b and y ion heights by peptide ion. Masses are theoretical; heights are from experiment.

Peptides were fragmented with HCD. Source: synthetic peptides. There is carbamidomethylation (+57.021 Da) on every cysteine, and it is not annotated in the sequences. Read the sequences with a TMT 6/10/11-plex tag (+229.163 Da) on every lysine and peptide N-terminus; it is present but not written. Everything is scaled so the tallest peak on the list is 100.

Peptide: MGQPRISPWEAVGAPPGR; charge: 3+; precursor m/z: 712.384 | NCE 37
175.12 / 51 = y1
213.63 / 5 = y4++
232.14 / 3 = y2
329.19 / 10 = y3
361.21 / 17 = b1
400.23 / 32 = b5++
418.23 / 9 = b2
426.25 / 63 = y4
497.28 / 13 = y5
500.28 / 13 = b7++
546.29 / 59 = b3
554.30 / 71 = y6
568.80 / 4 = y11++
641.85 / 21 = b9++
653.37 / 32 = y7
706.37 / 100 = b10++
724.41 / 53 = y8
741.89 / 62 = b11++
791.42 / 27 = b12++
795.43 / 12 = y15++
799.44 / 4 = b5
819.93 / 90 = b13++
853.45 / 23 = y9
855.45 / 63 = b14++
887.97 / 23 = y17++
981.02 / 9 = b17++
1039.53 / 9 = y10
1136.58 / 22 = y11
1336.70 / 7 = y13

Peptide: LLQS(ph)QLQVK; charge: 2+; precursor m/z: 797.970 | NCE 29
343.25 / 71 = b1
376.28 / 100 = y1
456.34 / 39 = b2
475.34 / 27 = y2
584.40 / 34 = b3
603.40 / 23 = y3
716.49 / 15 = y4
844.55 / 27 = y5
992.54 / 11 = b6
1011.54 / 11 = y6
1120.60 / 10 = b7
1219.66 / 10 = b8
1252.69 / 10 = y8

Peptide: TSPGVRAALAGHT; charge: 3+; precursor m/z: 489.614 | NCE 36
120.07 / 2 = y1
257.12 / 4 = y2
314.15 / 1 = y3
331.22 / 2 = b1
414.25 / 4 = b6++
418.25 / 3 = b2
476.77 / 2 = y10++
485.29 / 5 = b8++
541.83 / 12 = b9++
572.32 / 6 = b4
577.35 / 18 = b10++
605.86 / 100 = b11++
671.39 / 1 = b5
674.39 / 1 = b12++
952.53 / 2 = y10

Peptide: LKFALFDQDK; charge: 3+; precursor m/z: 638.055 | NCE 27
376.28 / 33 = y1
516.35 / 67 = b5++
619.36 / 33 = y3
647.40 / 100 = b7++
768.94 / 33 = b9++

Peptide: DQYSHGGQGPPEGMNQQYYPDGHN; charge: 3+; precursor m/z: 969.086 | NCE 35
133.06 / 2 = y1
270.12 / 25 = y2
327.14 / 34 = y3
345.20 / 38 = b1
430.71 / 22 = b5++
442.17 / 9 = y4
459.22 / 31 = b6++
473.26 / 24 = b2
487.73 / 31 = b7++
539.22 / 100 = y5
551.76 / 37 = b8++
580.27 / 79 = b9++
628.80 / 29 = b10++
636.32 / 30 = b3
702.28 / 28 = y6
723.35 / 59 = b4
741.84 / 19 = b12++
770.35 / 21 = b13++
835.88 / 10 = b14++
860.41 / 33 = b5
865.35 / 13 = y7
892.90 / 12 = b15++
917.43 / 16 = b6
956.93 / 17 = b16++
974.45 / 16 = b7
1020.96 / 13 = b17++
1102.51 / 36 = b8
1159.53 / 27 = b9

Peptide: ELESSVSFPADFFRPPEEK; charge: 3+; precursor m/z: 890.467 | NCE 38
359.21 / 95 = b1
366.21 / 10 = y4++
376.28 / 32 = y1
414.74 / 16 = y5++
472.30 / 39 = b2
492.79 / 3 = y6++
505.32 / 22 = y2
566.32 / 3 = y7++
601.34 / 55 = b3
634.36 / 12 = y3
639.86 / 35 = y8++
688.37 / 35 = b4
731.41 / 45 = y4
775.40 / 55 = b5
781.41 / 11 = y11++
828.47 / 100 = y5
854.95 / 3 = y12++
874.47 / 29 = b6
898.46 / 5 = y13++
921.47 / 17 = b14++
948.00 / 2 = y14++
961.50 / 41 = b7
984.57 / 3 = y6
991.51 / 2 = y15++
1035.03 / 4 = y16++
1099.55 / 2 = y17++
1108.57 / 10 = b8
1131.64 / 3 = y7
1147.56 / 1 = b18++
1276.66 / 1 = b10
1278.70 / 16 = y8
1391.69 / 8 = b11
1393.73 / 6 = y9
1464.77 / 4 = y10
1538.76 / 2 = b12
1561.82 / 23 = y11
1685.83 / 2 = b13
1708.89 / 3 = y12
1795.92 / 7 = y13
1982.02 / 2 = y15